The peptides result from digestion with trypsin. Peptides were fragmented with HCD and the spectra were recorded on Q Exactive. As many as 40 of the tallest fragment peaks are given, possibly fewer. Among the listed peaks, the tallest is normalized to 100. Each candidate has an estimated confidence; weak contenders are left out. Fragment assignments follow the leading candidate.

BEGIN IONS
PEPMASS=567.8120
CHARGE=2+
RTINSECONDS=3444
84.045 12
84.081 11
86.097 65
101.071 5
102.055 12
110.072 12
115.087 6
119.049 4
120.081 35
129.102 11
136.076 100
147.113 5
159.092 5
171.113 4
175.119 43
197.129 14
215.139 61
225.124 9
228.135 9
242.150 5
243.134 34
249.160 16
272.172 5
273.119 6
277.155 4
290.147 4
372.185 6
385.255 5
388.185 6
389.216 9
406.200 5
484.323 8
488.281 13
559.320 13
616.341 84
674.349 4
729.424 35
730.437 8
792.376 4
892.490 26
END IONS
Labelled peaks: 84.045 imm(E-H2O); 86.097 imm(L/I); 102.055 a1+; 136.076 imm(Y); 171.113 LG internal; 175.119 y1+; 215.139 a2+; 225.124 b2-H2O+; 228.135 GAV internal; 242.150 LGA internal; 243.134 b2+; 249.160 LY-CO internal; 273.119 y2-NH3+; 277.155 LY internal; 290.147 y2+; 372.185 y3-NH3+; 388.185 b3-H2O+; 389.216 y3+; 406.200 b3+; 488.281 y4+; 559.320 y5+; 616.341 y6+; 729.424 y7+; 892.490 y8+
Possible sequences:
1. ELYLGAVVDR: near certain, 99%
Precursor mass error: +1.2 ppm | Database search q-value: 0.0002 | Precursor neutral mass: 1133.609 Da | Order not shown by the fragments: E1-L2